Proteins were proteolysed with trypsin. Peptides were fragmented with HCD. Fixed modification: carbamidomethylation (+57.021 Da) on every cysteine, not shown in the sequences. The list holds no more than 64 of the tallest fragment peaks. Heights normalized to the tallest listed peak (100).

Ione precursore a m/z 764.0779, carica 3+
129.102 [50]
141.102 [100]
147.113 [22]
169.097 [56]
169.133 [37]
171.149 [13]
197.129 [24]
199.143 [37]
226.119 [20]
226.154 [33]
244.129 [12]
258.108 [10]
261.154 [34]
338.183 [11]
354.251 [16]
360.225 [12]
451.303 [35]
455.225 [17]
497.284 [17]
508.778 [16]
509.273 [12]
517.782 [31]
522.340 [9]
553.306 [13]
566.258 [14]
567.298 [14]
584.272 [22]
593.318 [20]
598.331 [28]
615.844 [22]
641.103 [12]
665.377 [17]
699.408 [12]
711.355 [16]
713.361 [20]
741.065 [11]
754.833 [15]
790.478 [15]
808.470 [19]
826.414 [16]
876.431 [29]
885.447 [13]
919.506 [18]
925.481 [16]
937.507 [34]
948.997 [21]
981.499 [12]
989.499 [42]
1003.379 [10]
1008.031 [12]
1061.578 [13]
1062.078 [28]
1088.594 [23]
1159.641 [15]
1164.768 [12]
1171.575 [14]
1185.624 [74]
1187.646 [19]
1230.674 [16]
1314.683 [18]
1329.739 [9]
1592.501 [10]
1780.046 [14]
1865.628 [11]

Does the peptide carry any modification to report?
No modifications to list.

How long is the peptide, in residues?
Residue count: 20.

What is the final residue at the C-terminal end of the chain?
K, that is, lysine.

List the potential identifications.
APPKKPDNKEPVLYDTHVNK
Estimated confidence: 0.99

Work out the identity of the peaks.
147.11 is y1; 261.15 is y2; 360.23 is y3; 497.28 is y4; 598.33 is y5; 713.36 is y6; 876.43 is y7; 989.50 is y8; 1088.59 is y9; 1185.62 is y10; 593.32 is y10 2+; 1314.68 is y11; 949.00 is y16 2+; 1061.58 is y18 2+; 169.10 is b2; 522.34 is b5; 553.31 is b10 2+; 129.10 is y1-H2O; 244.13 is y2-NH3; 141.10 is a2; 169.13 is int(PV-CO); 197.13 is int(PV); 226.15 is int(PK); 338.18 is int(THV); 354.25 is int(PKK); 451.30 is int(PPKK); 455.23 is int(KPDN); 584.27 is int(PDNKE); 1062.08 is y18 2+ isotope

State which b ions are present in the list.
b2, b5 and b10.

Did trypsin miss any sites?
The enzyme failed to cut after K4 and K9, giving a count of 2.